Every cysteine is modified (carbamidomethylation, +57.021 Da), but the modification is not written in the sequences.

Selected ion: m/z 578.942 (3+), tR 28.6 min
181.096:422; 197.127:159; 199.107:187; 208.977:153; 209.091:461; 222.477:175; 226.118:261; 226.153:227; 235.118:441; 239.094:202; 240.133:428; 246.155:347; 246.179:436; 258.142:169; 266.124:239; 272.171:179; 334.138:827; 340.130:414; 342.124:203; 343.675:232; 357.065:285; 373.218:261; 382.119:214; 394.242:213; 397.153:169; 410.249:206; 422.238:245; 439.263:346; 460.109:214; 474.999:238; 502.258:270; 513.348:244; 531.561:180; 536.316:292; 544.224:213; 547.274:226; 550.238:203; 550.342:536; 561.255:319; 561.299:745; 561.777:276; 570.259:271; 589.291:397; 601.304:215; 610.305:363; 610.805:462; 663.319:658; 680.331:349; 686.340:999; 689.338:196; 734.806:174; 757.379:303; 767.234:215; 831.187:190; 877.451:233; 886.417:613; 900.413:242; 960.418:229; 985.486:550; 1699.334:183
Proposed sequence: EPMGTPHVEAPSEPTR, 99%
Mods: none | Theoretical neutral mass: 1733.8043 Da | Bonds covered: 10 of 15 | From protein: tRNA-intron lyase (CTHT_0069270, G0SHA1) | Protein's organism: Chaetomium thermophilum | Precursor neutral mass: 1733.804 Da
Peaks accounted for:
a2: 199.107
b2-H2O: 209.091
b3-H2O: 340.130
y6++: 343.675
y3: 373.218
b4-H2O: 397.153
y4: 502.258
y10++: 561.777
y5: 589.291
y11-H2O++: 601.304
y11++: 610.305
y11++ isotope: 610.805
y13-H2O++: 680.331
y6: 686.340
y13++: 689.338
y7: 757.379
y8: 886.417
b9-H2O: 960.418
y9: 985.486

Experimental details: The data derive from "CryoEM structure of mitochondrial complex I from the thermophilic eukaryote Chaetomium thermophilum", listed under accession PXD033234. Taxon: Thermochaetoides thermophila. Sample conditions: material: purified mitochondrial complex I. The proteins had been digested by trypsin. Spectra were acquired by HCD fragmentation; the instrument was Orbitrap Fusion Lumos.